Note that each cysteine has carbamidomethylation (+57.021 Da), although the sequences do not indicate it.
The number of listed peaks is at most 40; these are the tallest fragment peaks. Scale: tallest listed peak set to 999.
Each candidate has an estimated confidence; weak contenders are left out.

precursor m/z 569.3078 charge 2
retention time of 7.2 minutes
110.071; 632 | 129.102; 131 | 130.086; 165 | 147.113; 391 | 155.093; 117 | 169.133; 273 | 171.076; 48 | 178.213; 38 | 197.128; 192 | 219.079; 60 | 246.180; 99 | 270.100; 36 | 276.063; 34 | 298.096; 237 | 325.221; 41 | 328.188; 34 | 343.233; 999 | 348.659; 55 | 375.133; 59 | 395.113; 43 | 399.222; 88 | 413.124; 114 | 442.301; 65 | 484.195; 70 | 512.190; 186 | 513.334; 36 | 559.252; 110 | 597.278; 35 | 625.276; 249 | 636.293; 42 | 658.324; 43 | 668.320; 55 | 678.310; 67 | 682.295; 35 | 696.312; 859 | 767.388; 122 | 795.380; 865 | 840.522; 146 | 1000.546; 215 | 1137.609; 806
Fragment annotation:
* 147.11 = y1
* 246.18 = y2
* 343.23 = y3
* 442.30 = y4
* 513.33 = y5
* 840.52 = y8
* 1000.55 = y9
* 298.10 = b2
* 413.12 = b3
* 512.19 = b4
* 625.28 = b5
* 696.31 = b6
* 348.66 = b6 2+
* 795.38 = b7
* 129.10 = y1-H2O
* 130.09 = y1-NH3
* 325.22 = y3-H2O
* 395.11 = b3-H2O
* 270.10 = a2
* 484.20 = a4
* 597.28 = a5
* 668.32 = a6
* 767.39 = a7
* 1137.61 = parent
* 169.13 = int VP-CO
* 197.13 = int VP
* 276.06 = int CD
* 328.19 = int DVL
* 375.13 = int CDV
* 399.22 = int DVLA
* 110.07 = imm(H)
ID: HCDVLAVPVK, confident
Molecular formula: C50H84N14O14S | Precursor error: -0.1 ppm | Matched intensity: 93% | Bond coverage: 9 of 9 | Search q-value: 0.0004 | Order taken from the database: none

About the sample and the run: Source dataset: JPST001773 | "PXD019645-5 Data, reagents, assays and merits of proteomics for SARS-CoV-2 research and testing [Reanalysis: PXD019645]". The enzyme used for digestion was trypsin. Recorded on Orbitrap Fusion Lumos.